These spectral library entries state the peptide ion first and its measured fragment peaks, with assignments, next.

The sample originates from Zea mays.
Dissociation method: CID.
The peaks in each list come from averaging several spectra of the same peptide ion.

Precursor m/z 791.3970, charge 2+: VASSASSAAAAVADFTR
398.189=8[b5-H2O] 416.206=11[b5] 423.227=29[y3] 485.230=18[b6-H2O] 538.253=22[y4]
557.308=8 609.294=63[y5] 659.299=8 696.320=11 697.339=11[y15-H2O 2+]
705.310=9 708.357=46[y6] 732.352=14[b9] 773.380=10 779.400=50[y7]
782.378=28[precursor-H2O 2+] 803.380=18[b10] 850.438=88[y8] 921.465=100[y9] 973.472=10[b12]
992.500=60[y10] 1079.532=57[y11] 1166.567=43[y12] 1237.607=13[y13]
Assignment confidence: very strong, 99%

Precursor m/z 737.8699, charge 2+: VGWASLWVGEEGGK
343.170=24[b3] 390.191=14[y4] 414.209=22[b4] 483.226=8[b5-H2O] 497.242=10
501.237=8[b5] 519.233=14[y5] 524.768=9 525.271=13 568.316=11
576.253=74[y6] 586.327=12[a6] 596.315=12[b6-H2O] 597.310=10 614.321=23[b6]
620.334=9 628.270=10 651.314=11 659.818=13[y12 2+] 675.324=69[y7]
679.319=18[y13-H2O 2+] 683.287=29 686.298=10 713.381=12 728.858=10[precursor-H2O 2+]
729.360=23 729.841=15 796.374=26 861.398=100[y8] 899.463=11[b8]
974.479=33[y9] 1017.460=9 1023.501=27 1043.509=9[y10-H2O] 1061.513=68[y10]
1078.545=24 1122.568=20 1132.551=41[y11] 1194.606=11 1375.639=10[y13]
Assignment confidence: very strong, 99%

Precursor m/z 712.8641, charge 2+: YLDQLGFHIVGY
249.156=51[a2] 338.165=22[y3] 392.176=22[b3] 456.242=13 487.733=20[b8 2+]
520.235=59[b4] 530.271=12 544.277=18[b9 2+] 585.304=28[b10-NH3 2+] 587.303=14
588.306=51[y5] 594.306=18 605.314=16[a5] 633.316=32[b5] 668.386=15
672.329=13[b6-H2O] 698.319=31 703.909=11 705.358=14 741.368=12
783.402=21 792.391=100[y7] 812.409=14 905.472=64[y8] 910.469=38
956.435=13[b8-H2O] 967.478=14 971.523=21 974.457=34[b8] 1016.501=19[y9-NH3]
1033.541=32[y9] 1058.554=23 1087.546=35[b9] 1148.561=85[y10] 1150.577=22
1186.611=12[b10] 1187.608=17[b10 isotope] 1199.651=13 1228.656=22 1261.655=13[y11]
Assignment confidence: very strong, 99%

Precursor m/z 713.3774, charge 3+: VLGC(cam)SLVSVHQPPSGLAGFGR
359.125=19 479.752=24[y10 2+] 602.320=4 612.309=11[y12 2+] 632.326=7
680.678=18 705.362=8[y14 2+] 719.366=6 729.383=6[b7] 754.892=14[y15 2+]
764.396=6[y8] 811.435=9[y16 2+] 811.888=100 854.955=20[y17 2+] 855.950=24
861.449=13[y9] 893.418=31 934.964=20[y18 2+] 958.503=49[y10] 963.473=84[y19 2+]
963.868=4 964.964=11 970.458=6 1020.006=19[y20 2+] 1086.554=6[y11]
1180.607=7[b11]
Assignment confidence: very strong, 99%

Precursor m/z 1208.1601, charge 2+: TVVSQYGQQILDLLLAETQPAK
315.195=48[y3] 443.255=25[y4] 497.264=23[b5-H2O] 515.275=29[b5] 544.301=42[y5]
660.326=28[b6-H2O] 673.341=74[y6] 678.336=63[b6] 735.356=17[b7] 744.377=100[y7]
857.462=88[y8] 863.412=37[b8] 970.545=38[y9] 991.468=39[b9] 1058.554=40[y19 2+]
1083.630=20[y10] 1104.554=39[b10] 1108.086=24[y20 2+] 1198.651=22[y11] 1199.642=38
1217.637=16[b11] 1311.735=21[y12]
Assignment confidence: very strong, 99%